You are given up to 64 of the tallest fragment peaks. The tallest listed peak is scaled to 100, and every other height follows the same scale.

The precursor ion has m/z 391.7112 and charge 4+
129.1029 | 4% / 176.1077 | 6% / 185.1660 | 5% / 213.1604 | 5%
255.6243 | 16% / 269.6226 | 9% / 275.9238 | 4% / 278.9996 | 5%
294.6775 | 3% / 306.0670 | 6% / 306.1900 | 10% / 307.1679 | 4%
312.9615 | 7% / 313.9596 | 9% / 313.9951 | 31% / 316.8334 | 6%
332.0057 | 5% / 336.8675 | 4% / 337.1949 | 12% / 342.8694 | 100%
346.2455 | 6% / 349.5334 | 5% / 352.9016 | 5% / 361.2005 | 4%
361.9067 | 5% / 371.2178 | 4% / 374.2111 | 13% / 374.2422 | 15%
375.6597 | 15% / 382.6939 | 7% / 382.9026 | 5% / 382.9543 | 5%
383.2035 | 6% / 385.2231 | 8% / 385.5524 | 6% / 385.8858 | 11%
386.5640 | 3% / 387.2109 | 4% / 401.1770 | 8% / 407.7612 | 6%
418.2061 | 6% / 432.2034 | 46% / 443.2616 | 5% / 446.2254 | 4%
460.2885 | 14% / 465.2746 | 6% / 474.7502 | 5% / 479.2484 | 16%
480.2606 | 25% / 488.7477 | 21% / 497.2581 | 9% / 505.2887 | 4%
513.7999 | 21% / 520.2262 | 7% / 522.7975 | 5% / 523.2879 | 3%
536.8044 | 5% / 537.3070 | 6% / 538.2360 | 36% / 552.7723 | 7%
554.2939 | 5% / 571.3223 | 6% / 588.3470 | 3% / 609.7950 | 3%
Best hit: REDHPDLIQNAKK, 99%
Share of listed intensity explained: 51%; Taxon: Homo sapiens; Measured neutral mass: 1562.816 Da
Interpreted peaks: 346.2455 y3; 460.2885 y4; 588.3470 y5; 294.6775 y5++; 407.7612 y7++; 465.2746 y8++; 513.7999 y9++; 342.8694 y9+++; 401.1770 b3; 538.2360 b4; 269.6226 b4++; 375.6597 b6++; 432.2034 b7++; 488.7477 b8++; 552.7723 b9++; 609.7950 b10++; 129.1029 y1-H2O; 443.2616 y4-NH3; 571.3223 y5-NH3; 505.2887 y9-NH3++; 520.2262 b4-H2O; 387.2109 prec-H2O++++

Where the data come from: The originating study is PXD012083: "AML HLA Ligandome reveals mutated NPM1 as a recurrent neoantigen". The material is from Homo sapiens. The sample: material: peripheral blood mononuclear cells; clinical group: acute myeloid leukemia; extract: HLA-bound peptides (immunoprecipitation). Which protease was used? None; the peptides were measured undigested. Ion dissociation was performed by CID.